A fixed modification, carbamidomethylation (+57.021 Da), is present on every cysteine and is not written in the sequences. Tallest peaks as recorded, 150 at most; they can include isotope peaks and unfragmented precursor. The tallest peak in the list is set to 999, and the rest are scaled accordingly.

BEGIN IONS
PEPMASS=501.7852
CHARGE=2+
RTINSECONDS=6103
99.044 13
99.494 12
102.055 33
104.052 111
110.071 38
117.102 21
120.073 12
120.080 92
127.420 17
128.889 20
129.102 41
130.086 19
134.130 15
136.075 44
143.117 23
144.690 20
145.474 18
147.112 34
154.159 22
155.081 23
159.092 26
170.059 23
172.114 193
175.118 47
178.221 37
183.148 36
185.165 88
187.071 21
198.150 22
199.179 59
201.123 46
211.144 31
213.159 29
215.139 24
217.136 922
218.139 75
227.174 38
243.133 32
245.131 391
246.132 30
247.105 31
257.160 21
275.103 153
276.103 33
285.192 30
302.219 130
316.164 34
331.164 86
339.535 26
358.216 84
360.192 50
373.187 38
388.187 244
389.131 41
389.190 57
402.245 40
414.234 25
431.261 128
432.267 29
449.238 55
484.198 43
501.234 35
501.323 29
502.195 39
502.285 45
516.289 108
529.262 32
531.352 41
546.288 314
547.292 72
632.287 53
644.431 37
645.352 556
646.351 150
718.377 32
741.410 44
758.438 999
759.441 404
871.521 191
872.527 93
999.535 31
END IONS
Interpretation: MLLSSNIPK - fairly high
Chemical formula: C44H79N11O13S
Mass error: -2.1 ppm
Backbone bonds with an ion: 4 of 8
Neutral mass: 1001.556 Da
Order not fixed by the main ion series: S4-P8
Fragment matches:
Imm-M	104.05
y1-H2O	129.10
y1-NH3	130.09
y1	147.11
internal IP-CO	183.15
internal LL-CO	199.18
internal LS	201.12
internal IP	211.14
a2	217.14
a2 iso1	218.14
internal LL	227.17
b2	245.13
b3	358.22
y6	645.35
y6 iso1	646.35
y7-NH3	741.41
y7	758.44
y7 iso1	759.44
y8	871.52
y8 iso1	872.53

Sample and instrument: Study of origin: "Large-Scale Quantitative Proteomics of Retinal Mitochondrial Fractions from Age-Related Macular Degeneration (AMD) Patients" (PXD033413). The specimen is from Homo sapiens. Recorded for this sample: material: retinal pigment epithelium, organelle-enriched fraction; clinical group: early AMD (Minnesota Grading System stage 2). The proteins had been digested by trypsin. Spectrometer: Orbitrap Fusion Lumos.